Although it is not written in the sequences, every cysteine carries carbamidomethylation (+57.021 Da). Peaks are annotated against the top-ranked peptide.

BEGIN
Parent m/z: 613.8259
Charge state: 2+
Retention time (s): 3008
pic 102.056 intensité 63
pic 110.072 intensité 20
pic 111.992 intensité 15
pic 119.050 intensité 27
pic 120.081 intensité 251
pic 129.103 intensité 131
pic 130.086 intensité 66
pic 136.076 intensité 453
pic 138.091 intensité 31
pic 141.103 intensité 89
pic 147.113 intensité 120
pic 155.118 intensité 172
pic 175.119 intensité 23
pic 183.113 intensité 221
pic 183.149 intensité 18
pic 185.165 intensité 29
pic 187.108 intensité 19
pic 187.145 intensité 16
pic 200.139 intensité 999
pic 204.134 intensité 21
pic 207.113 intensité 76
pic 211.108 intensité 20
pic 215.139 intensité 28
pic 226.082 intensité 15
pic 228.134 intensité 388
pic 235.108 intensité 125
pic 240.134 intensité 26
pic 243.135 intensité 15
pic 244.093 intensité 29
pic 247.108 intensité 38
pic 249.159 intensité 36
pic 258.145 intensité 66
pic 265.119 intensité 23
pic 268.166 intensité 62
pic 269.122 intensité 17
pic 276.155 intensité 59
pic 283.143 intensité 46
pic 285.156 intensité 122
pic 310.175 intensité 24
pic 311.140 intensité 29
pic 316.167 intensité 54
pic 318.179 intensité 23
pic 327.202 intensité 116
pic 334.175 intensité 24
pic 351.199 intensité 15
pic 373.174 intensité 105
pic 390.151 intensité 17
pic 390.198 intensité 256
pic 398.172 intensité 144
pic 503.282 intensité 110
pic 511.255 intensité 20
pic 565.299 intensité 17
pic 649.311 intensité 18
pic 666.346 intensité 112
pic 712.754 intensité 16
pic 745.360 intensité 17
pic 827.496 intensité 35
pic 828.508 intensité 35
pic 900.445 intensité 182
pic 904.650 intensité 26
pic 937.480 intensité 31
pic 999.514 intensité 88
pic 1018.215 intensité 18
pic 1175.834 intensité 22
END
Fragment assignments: {"147.113": "y1 +K", "276.155": "y2 +E", "390.198": "y3 +N", "503.282": "y4 +I", "666.346": "y5 +Y", "900.445": "y7 +SF", "999.514": "y8 +V", "228.134": "b2 +NL", "327.202": "b3 +V", "129.103": "y1-18", "130.086": "y1-17", "258.145": "y2-18", "373.174": "y3-17", "211.108": "b2-17", "310.175": "b3-17", "200.139": "a2", "187.108": "internal-VS", "207.113": "internal-SF-28", "226.082": "internal-NE-18", "235.108": "internal-SF", "244.093": "internal-NE", "283.143": "internal-FY-28", "311.140": "internal-FY", "316.167": "internal-VSF-18", "334.175": "internal-VSF", "398.172": "internal-SFY", "511.255": "internal-SFYI", "102.056": "Imm-E", "120.081": "Imm-F", "136.076": "Imm-Y"}
Sequences that fit:
1. NLVSFYINEK [almost certain]
Mods: none; Share of listed intensity explained: 76%; Bonds covered: 7 of 9; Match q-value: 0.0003; From protein: NADH dehydrogenase (Quinone) (TPE_0918, S6A890); Location: 528-537

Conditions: Protein cleavage by trypsin. MS used: Q Exactive.